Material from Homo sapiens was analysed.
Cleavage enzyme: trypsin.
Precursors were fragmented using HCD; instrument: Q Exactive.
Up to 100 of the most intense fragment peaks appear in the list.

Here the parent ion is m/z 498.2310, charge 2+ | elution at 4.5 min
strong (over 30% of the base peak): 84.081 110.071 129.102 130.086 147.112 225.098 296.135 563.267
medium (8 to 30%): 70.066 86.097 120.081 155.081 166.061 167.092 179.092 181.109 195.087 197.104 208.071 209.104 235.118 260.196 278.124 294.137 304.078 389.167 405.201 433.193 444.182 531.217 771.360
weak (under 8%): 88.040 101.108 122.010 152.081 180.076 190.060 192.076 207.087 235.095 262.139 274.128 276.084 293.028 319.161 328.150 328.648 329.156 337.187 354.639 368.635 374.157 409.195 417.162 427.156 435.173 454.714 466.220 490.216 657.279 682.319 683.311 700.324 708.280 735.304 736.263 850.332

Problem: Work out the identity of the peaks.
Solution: [(225.098, "b2"), (563.267, "y5"), (147.112, "y1"), (296.135, "b3"), (129.102, "y1-H2O"), (84.081, "immonium K-NH3"), (130.086, "y1-NH3"), (110.071, "immonium H"), (304.078, "internal PGC[+45.9877]"), (86.097, "immonium L/I"), (433.193, "b4"), (197.104, "a2"), (294.137, "b6^2"), (209.104, "internal HA"), (405.201, "a4"), (181.109, "internal HA-CO"), (260.196, "y2"), (70.066, "immonium P"), (155.081, "internal PG"), (235.118, "internal HP"), (771.360, "y7"), (278.124, "b3-H2O"), (454.714, "y8^2"), (700.324, "y6"), (417.162, "internal PGC[+45.9877]L"), (736.263, "b7"), (368.635, "b7^2"), (409.195, "y3"), (207.087, "b2-H2O"), (101.108, "immonium K")]

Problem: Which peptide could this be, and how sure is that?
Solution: SHAHPGC[+45.9877]LK (99%)

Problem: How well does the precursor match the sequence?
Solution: Taking 498.2311 as the calculated m/z, the error equals -0.2 ppm.

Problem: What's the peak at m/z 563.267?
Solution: The ion y5 accounts for m/z 563.267: the last 5 residues (PGCLK), charge 1+.

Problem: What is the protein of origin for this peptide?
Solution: PHD finger protein 3 (PHF3, Q92576), residues 600 to 608.

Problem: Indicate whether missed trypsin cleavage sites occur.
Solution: Missed sites: 0.